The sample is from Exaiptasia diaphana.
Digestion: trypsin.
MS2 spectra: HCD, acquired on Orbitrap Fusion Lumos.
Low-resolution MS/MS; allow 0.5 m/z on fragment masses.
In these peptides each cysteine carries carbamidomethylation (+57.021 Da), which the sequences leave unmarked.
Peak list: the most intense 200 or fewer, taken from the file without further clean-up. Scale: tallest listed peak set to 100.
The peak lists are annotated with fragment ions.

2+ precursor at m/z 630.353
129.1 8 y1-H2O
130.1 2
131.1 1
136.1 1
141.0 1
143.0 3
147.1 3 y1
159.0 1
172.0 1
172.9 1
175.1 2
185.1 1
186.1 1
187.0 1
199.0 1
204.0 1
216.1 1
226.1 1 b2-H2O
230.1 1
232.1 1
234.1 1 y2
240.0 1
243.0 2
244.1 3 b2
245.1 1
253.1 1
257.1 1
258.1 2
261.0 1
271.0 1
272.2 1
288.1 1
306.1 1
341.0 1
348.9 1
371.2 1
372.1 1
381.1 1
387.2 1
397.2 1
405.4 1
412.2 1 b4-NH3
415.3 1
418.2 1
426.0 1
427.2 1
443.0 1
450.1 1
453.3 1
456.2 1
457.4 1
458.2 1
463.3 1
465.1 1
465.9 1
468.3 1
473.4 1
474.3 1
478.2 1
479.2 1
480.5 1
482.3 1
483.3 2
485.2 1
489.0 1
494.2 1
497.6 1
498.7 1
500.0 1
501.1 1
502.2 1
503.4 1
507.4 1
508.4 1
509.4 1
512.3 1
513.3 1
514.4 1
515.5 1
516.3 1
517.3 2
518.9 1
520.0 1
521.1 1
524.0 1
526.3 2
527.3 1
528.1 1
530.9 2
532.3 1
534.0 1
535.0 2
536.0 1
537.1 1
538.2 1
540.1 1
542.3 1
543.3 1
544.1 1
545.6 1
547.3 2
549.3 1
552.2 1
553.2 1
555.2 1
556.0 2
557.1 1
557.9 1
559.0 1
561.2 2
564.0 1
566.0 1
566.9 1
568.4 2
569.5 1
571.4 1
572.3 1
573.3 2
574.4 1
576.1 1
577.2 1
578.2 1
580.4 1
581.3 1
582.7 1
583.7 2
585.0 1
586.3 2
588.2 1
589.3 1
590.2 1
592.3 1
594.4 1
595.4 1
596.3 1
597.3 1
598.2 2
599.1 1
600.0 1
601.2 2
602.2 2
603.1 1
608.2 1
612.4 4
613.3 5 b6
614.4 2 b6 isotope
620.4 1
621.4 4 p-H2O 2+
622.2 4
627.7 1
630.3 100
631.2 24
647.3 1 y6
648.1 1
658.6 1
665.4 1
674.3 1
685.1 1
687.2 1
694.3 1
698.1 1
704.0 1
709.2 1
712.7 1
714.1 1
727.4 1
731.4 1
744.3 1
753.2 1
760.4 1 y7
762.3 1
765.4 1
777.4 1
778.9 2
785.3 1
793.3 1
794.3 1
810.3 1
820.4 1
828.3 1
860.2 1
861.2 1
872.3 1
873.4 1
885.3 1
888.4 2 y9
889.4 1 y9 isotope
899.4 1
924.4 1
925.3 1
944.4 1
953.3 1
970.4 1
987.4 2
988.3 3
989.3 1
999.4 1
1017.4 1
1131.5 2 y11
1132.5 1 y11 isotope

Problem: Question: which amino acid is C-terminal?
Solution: Lysine [K].

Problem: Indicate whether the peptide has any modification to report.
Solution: None.

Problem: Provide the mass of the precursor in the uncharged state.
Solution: 1258.691 Da = 2 × (m/z − 1.00728).

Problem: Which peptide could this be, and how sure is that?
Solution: KDQGAITLQASK, 99%

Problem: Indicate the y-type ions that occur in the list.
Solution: y1, y2, y6, y7, y9 and y11.

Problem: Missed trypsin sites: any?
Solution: 1 missed, following K1.

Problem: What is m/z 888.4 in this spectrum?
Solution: Peak m/z 888.4 -> y9: the last 9 residues (GAITLQASK), charge 1+.

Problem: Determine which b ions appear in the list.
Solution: b2 and b6.